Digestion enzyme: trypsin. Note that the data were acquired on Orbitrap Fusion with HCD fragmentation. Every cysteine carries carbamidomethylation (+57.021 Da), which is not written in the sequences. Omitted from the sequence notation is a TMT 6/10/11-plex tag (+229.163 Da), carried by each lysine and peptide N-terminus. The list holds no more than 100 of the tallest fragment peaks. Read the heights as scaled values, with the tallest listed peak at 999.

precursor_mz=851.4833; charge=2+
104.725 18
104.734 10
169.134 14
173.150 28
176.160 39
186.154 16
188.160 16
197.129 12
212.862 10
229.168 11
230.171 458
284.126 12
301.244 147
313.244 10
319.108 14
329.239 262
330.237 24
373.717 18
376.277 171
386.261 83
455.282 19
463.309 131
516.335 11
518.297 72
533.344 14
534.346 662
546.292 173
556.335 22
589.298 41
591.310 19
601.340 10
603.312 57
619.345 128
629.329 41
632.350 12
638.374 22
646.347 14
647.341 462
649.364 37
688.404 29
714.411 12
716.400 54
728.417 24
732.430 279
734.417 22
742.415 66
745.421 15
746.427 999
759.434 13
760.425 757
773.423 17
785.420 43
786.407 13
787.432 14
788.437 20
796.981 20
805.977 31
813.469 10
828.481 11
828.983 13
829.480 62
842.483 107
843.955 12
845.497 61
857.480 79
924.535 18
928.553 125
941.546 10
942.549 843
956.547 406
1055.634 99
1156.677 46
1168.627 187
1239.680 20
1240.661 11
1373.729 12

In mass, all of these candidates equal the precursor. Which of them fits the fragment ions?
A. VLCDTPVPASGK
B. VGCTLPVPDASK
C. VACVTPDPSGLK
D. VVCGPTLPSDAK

Option B.

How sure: secure
Annotation: 169.134 int. PV-CO, 197.129 int. PV, 230.171 intact tag, 284.126 int. PDA, 301.244 a1, 319.108 int. GCT, 329.239 b1, 376.277 y1, 386.261 b2, 463.309 y2, 516.335 y3-H2O, 518.297 a3, 534.346 y3, 546.292 b3, 619.345 a4, 629.329 b4-H2O, 632.350 y4-NH3, 647.341 b4, 728.417 y5-H2O, 732.430 a5, 742.415 b5-H2O, 746.427 y5, 760.425 b5, 829.480 a6, 842.483 precursor-H2O++, 845.497 y6, 857.480 b6, 924.535 y7-H2O, 928.553 a7, 942.549 y7, 956.547 b7, 1055.634 y8, 1156.677 y9, 1168.627 b9, 1373.729 y11